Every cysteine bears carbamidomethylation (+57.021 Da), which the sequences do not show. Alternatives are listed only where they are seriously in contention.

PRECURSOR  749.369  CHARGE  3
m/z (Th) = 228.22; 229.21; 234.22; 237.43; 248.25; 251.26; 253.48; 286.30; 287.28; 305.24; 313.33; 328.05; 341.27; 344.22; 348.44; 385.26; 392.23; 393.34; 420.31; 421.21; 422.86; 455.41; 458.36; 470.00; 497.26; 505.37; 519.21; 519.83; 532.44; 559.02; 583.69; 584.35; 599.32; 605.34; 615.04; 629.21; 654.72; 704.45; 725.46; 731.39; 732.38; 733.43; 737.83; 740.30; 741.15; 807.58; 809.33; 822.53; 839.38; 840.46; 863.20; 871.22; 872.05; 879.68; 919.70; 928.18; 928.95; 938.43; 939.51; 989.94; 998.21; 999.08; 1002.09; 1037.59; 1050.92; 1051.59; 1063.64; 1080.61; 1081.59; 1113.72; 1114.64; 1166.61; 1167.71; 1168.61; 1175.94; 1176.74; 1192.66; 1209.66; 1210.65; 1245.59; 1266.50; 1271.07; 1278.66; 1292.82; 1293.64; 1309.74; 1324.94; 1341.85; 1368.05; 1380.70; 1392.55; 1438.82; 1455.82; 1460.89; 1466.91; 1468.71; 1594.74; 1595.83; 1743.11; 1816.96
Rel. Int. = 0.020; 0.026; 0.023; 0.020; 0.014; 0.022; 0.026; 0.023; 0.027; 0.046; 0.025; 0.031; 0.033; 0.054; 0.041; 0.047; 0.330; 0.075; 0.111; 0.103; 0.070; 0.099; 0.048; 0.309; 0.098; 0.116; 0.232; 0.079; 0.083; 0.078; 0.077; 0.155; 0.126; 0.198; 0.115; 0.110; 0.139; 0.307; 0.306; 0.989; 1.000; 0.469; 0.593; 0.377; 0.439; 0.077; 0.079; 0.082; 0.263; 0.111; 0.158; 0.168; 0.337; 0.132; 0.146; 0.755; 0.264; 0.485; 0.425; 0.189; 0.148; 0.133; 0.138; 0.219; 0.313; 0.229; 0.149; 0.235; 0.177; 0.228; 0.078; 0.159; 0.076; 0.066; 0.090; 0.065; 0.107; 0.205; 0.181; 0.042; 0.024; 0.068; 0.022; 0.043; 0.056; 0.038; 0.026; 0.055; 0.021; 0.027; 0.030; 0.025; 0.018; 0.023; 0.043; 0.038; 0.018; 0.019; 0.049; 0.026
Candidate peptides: {"(ac)-ADAAPDEKVLDSGFREIENK": "75%", "something unlisted": "25%"}
Fragment assignments:
b2	229.21
y12^3+ or b9^2+	470.00
b11^2+	584.35
y11^2+	654.72
y16^2+	938.43
b19^2+	1050.92
b13-H2O	1293.64

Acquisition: The digestion used trypsin. The instrument was LTQ Orbitrap Velos. MS2 resolution: low (0.5 m/z tolerance).